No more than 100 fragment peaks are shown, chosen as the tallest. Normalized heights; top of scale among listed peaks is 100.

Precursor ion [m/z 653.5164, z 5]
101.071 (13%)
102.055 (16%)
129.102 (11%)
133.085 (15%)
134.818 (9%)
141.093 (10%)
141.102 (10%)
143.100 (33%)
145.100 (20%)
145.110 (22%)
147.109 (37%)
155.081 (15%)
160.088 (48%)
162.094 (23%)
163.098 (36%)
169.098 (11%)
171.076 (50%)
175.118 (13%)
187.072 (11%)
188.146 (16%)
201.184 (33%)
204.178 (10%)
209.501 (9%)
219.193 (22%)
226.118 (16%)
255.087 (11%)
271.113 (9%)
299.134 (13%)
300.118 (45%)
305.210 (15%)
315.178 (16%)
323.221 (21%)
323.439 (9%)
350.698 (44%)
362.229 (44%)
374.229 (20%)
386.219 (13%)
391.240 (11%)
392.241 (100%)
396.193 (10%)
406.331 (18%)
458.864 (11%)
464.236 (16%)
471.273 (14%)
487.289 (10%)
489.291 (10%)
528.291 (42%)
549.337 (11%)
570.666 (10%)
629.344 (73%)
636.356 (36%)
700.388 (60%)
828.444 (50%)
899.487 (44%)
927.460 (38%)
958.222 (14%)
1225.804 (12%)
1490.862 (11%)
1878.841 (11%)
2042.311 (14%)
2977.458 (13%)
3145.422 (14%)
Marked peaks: 629.34 is b4, 700.39 is b5, 828.44 is b7, 300.12 is int. GEP(ox), 362.23 is b1, 899.49 is b8, 528.29 is y6, 927.46 is y10, 315.18 is y7 2+, 102.06 is Imm-E, 226.12 is int. GPA, 464.24 is y10 2+, 305.21 is whole tag, 471.27 is y5, 299.13 is int. P(ox)GQ, 101.07 is Imm-Q, 175.12 is y1
First choice: (itraq8)-GPP(ox)GAAGAP(ox)GPQGFQGPAGEP(ox)GEP(ox)GQTGPAGAR
Posterior probability: 0.30

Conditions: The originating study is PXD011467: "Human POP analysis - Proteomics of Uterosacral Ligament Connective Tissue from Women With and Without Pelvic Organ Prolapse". The specimen is from Homo sapiens. Experimental condition: material: uterosacral ligament connective tissue. Cleaved with trypsin. The peptides were measured on Q Exactive.